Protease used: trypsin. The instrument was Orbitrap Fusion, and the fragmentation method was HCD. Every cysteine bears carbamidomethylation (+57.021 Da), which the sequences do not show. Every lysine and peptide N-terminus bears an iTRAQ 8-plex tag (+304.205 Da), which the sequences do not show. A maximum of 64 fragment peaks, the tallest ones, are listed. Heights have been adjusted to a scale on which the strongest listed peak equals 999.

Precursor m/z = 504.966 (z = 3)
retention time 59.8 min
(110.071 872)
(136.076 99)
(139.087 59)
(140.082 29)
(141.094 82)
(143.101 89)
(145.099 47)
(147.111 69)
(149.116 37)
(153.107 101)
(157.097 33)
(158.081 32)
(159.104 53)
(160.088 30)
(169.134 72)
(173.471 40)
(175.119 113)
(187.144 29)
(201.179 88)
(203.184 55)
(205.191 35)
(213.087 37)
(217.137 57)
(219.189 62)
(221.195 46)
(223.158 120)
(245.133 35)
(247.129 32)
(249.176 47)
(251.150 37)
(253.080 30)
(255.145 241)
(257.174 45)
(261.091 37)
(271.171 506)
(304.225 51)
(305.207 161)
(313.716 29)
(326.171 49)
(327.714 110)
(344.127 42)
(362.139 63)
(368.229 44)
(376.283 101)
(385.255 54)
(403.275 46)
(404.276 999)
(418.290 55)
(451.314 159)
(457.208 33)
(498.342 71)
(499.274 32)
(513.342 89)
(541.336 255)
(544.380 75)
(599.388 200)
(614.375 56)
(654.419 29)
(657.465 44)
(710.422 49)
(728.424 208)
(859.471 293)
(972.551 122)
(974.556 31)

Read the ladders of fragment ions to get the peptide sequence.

The precursor appears at m/z 504.966 with charge 3+; its neutral mass is 1511.876 Da.

y-ion ladder, read starting at the C-terminus, from H2O plus a proton (19.018):
y1 175.119: +156.101 = R
y3 385.255: +210.136 = tentatively L/I + P, order unknown
y4 498.342: +113.087 = L/I
y5 599.388: +101.046 = T
y6 728.424: +129.036 = E
y7 859.471: +131.047 = M
y8 972.551: +113.080 = L/I
From the end of the y ladder to the whole peptide (MH+): 540.33 = tentatively H + V, after taking off the terminal +304.21, order unknown

b series from the N-terminal end, starting value H+ (1.007):
b1 404.276: +403.269 = V with the terminal +304.21
b2 541.336: +137.060 = H
b3 654.419: +113.083 = L/I

These singly charged ions give only part of the sequence: VHLMETL<210.136>R. Any L could be I.

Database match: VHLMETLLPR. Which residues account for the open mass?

- LP: calculated 210.137, observed 210.136
Whole peptide: calculated 1511.880 Da, measured 1511.876.

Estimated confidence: 99%
Ions assigned: 175.119 = y1; 385.255 = y3; 498.342 = y4; 599.388 = y5; 728.424 = y6; 859.471 = y7; 972.551 = y8; 404.276 = b1; 541.336 = b2; 271.171 = b2(2+); 654.419 = b3; 327.714 = b3(2+); 255.145 = y2-NH3; 368.229 = y3-NH3; 710.422 = y6-H2O; 499.274 = b6-H2O(2+); 376.283 = a1; 513.342 = a2; 217.137 = internal-LM-CO; 245.133 = internal-LM; 251.150 = internal-HL; 261.091 = internal-ME; 344.127 = internal-MET-H2O; 362.139 = internal-MET; 110.071 = immonium H